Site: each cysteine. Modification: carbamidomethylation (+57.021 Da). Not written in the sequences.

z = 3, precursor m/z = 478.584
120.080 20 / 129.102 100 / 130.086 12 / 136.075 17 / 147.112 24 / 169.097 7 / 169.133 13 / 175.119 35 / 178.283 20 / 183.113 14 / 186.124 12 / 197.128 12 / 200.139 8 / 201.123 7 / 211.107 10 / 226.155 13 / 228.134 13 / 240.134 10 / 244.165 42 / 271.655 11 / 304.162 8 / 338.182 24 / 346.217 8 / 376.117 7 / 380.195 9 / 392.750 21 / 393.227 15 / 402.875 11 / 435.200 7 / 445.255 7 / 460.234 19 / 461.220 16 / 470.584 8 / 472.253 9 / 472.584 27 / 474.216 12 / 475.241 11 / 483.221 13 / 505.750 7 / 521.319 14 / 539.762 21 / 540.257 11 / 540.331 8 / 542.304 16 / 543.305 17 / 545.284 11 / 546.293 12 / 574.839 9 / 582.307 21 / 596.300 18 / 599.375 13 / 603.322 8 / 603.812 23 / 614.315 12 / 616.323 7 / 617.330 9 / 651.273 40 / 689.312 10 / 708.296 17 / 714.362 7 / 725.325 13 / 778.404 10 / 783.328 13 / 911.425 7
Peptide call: LNPVVKNESDYR
Estimated probability: 0.99
Formula: C62H100N18O21 | Calculated mass: 1432.7310 Da | Explained intensity: 25% | Cleavages seen: 6 of 11 | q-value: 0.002 | Order not fixed by the main ion series: L1-N2, P3-V4, N7-D10
Annotated peaks: 175.12 y1 | 338.18 y2 | 783.33 y6 | 911.43 y7 | 505.75 y8^2 | 603.81 y10^2 | 402.88 y10^3 | 228.13 b2 | 435.20 y3-H2O | 651.27 y5-H2O | 211.11 b2-NH3 | 200.14 a2 | 472.58 prec-H2O^3 | 136.08 imm. Y

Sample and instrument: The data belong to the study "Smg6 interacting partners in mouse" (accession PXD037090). Sample from Mus musculus. Recorded for this sample: material: chromatoid body from testis; genotype: control (Smg6 floxed, Ngn3-Cre negative); extract: DDX4 immunoprecipitation (chromatoid body isolation). Protein cleavage by trypsin. Note that the data were acquired on LTQ Orbitrap Elite with HCD fragmentation.